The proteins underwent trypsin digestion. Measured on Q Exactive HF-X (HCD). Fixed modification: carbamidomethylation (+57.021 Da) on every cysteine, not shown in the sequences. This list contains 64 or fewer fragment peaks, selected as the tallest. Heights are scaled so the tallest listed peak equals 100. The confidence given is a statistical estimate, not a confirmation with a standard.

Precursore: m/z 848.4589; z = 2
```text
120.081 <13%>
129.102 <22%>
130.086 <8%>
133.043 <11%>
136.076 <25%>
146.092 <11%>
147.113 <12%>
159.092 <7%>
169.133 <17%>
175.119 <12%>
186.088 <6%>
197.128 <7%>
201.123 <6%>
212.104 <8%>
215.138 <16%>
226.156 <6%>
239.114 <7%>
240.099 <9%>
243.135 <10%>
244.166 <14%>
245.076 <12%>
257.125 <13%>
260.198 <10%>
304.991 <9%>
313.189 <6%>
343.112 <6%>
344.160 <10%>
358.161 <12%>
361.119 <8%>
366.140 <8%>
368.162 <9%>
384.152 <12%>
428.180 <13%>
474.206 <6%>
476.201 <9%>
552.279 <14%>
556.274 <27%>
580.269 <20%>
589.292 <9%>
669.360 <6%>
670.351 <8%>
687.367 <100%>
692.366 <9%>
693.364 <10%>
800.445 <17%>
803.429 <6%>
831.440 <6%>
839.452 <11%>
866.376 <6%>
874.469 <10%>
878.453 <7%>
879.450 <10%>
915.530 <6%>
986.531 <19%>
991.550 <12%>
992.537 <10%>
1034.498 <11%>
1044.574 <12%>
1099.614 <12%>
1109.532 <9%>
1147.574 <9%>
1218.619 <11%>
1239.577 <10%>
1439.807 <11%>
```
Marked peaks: W immonium = 159.092 | int. PV-CO = 169.133 | int. PV = 197.128 | b2-H2O = 239.114 | b2-NH3 = 240.099 | b2 = 257.125 | y2 = 260.198 | b3 = 344.160 | b4-NH3 = 384.152 | int. PSNE = 428.180 | int. PSNEK = 556.274 | b6-NH3 = 580.269 | y6-H2O = 669.360 | y6-NH3 = 670.351 | y6 = 687.367 | b7-H2O = 692.366 | b7-NH3 = 693.364 | y7 = 800.445 | parent-H2O++ = 839.452 | b8-H2O = 878.453 | b8-NH3 = 879.450 | y8 = 986.531 | b9-H2O = 991.550 | y9 = 1099.614 | y13 = 1439.807
First choice: QQSGPVIWIPSNEKL
Assignment confidence: confident, 99%
Mods: none | Theoretical neutral mass: 1694.8992 Da | Precursor mass error: +2.4 ppm | Bonds covered: 7 of 14 | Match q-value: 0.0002 | Observed mass: 1694.903 Da